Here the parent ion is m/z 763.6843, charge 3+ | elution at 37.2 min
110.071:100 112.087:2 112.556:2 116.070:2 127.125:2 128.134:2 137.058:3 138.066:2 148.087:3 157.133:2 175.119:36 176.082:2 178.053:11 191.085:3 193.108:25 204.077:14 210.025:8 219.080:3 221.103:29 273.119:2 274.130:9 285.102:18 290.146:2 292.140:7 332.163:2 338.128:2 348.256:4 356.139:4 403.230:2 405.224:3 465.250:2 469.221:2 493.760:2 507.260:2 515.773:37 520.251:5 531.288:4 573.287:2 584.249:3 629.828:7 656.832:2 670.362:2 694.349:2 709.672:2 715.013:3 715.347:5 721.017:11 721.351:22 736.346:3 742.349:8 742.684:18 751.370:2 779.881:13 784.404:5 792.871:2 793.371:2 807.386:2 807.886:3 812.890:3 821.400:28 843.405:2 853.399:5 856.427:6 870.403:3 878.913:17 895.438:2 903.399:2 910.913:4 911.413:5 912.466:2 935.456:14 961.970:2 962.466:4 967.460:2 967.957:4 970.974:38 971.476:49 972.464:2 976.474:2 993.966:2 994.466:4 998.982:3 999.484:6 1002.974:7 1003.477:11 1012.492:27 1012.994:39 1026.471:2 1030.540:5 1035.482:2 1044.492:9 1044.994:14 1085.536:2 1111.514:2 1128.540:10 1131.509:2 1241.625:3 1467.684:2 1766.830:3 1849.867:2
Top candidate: HM(ox)ALDM(ox)GNEIDTQNRQIDR
Confidence in the match: 99%
Mods: oxidation on M2 and oxidation on M6
Error: +1.6 ppm
Explained intensity: 65%
Neutral mass: 2288.031 Da
Peak annotations: 175.119 y1, 290.146 y2, 403.230 y3, 531.288 y4, 465.250 y7 2+, 1030.540 y8, 515.773 y8 2+, 573.287 y9 2+, 629.828 y10 2+, 694.349 y11 2+, 751.370 y12 2+, 779.881 y13 2+, 853.399 y14 2+, 910.913 y15 2+, 967.460 y16 2+, 1002.974 y17 2+, 285.102 b2, 356.139 b3, 469.221 b4, 584.249 b5, 273.119 y2-NH3, 670.362 y5-NH3, 784.404 y6-NH3, 912.466 y7-NH3, 507.260 y8-NH3 2+, 1128.540 y9-NH3, 1241.625 y10-NH3, 821.400 y14-CH4SO 2+, 878.913 y15-CH4SO 2+, 935.456 y16-CH4SO 2+, 970.974 y17-CH4SO 2+, 993.966 y17-H2O 2+, 994.466 y17-NH3 2+, 221.103 b2-CH4SO, 292.140 b3-CH4SO, 338.128 b3-H2O, 405.224 b4-CH4SO, 520.251 b5-CH4SO, 742.349 precursor-CH4SO 3+, 332.163 internal M(ox)AL, 110.071 H immonium, 112.087 R-NH3 immonium, 742.684 precursor-CH4SO 3+ iso1, 911.413 y15 2+ iso1, 967.957 y16 2+ iso1, 971.476 y17-CH4SO 2+ iso1, 1003.477 y17 2+ iso1

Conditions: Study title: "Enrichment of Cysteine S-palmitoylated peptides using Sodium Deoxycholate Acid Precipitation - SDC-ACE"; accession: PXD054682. Organisms in this study: Acyrthosiphon pisum and Mus musculus. Experimental condition: material: tissue membrane protein fraction (pooled TMT mix of six tissues); tmt channels: kidney, heart, brain, liver, brown adipose tissue, white adipose tissue (2 replicates each), tissue mixture; extract: SDC-ACE enriched de-palmitoylated peptides; method: TMTpro labelling, high pH RP fractionation, Orbitrap Exploris 480, HCD; fraction: high pH fraction 03. The peptides result from digestion with trypsin. Fragmented by HCD.